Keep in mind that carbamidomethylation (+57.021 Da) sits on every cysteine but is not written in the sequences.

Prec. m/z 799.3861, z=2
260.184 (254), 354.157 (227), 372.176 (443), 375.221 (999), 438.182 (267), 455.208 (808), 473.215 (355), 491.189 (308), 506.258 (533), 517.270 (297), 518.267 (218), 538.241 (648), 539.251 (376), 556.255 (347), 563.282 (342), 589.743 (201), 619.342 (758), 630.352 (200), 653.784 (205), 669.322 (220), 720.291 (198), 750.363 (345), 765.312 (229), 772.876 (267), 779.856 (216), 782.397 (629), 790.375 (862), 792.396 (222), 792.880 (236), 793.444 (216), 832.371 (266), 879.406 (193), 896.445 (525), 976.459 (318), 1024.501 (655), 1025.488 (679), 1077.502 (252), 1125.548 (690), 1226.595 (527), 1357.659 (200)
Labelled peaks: 375.221 = y3, 506.258 = y4, 619.342 = y5, 782.397 = y6, 896.445 = y7, 1024.501 = y8, 1125.548 = y9, 563.282 = y9²⁺, 1226.595 = y10, 372.176 = b3, 473.215 = b4, 669.322 = y11-H2O²⁺, 455.208 = b4-H2O, 556.255 = b5-H2O, 790.375 = p-H2O²⁺
Top candidate: EIETTQNYLMDIK (confidence 0.99)
Formula: C69H112N16O25S
Calculated mass: 1596.7705 Da
Precursor mass error: -8.1 ppm
Share of listed intensity explained: 55%
Cleavages seen: 8 of 12
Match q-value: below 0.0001
Measured neutral mass: 1596.758 Da
Residues whose order the peaks leave open: E1-E3, D11-K13
Probable second peptide in the scan: MLCDTWCIEAAAR [z=2] - 517.270 = y5, 630.352 = y6, 976.459 = y8, 1077.502 = y9

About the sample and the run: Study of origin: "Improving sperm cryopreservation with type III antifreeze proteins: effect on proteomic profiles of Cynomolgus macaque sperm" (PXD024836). Recorded for this sample: organism: Macaca fascicularis; material: sperm. The peptides come from proteins digested with trypsin. Note that the instrument was timsTOF Pro.